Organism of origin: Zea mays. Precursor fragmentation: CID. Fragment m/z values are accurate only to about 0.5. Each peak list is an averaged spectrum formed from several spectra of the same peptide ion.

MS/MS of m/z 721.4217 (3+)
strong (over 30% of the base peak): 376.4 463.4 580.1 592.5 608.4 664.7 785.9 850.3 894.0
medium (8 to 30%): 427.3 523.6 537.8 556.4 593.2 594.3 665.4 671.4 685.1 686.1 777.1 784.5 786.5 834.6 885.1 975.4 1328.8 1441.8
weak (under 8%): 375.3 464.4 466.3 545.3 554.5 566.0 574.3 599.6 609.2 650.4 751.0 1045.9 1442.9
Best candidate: [TMT6plex]-SAIGILM[Oxidation]NLGLIEESK[TMT6plex]
ID confidence: confident
PTMs: a TMT 6/10/11-plex tag on the N-terminus, oxidation on M7 and a TMT 6/10/11-plex tag on K16; Elemental formula: C90[13C]8H170N20[15N]2O29S; Calculated mass: 2161.2434 Da; Intensity explained: 78%; Bonds covered: 11 of 15; Order not shown by the fragments: S1-I5
Ion assignments:
- 376.4: y1 +K[TMT6plex]
- 463.4: y2 +S
- 592.5: y3 +E
- 834.6: y5 +IE
- 671.4: b5
- 784.5: b6 +L
- 466.3: b7++ +M[Oxidation]
- 523.6: b8++ +N
- 580.1: b9++ +L
- 608.4: b10++ +G
- 1328.8: b11 +L
- 664.7: b11++
- 1441.8: b12 +I
- 785.9: b13++ +E
- 850.3: b14++ +E
- 894.0: b15++ +S
- 574.3: y3-H2O
- 599.6: b10-H2O++
- 777.1: b13-H2O++
- 885.1: b15-H2O++
- 464.4: y2 isotope
- 1442.9: b12 isotope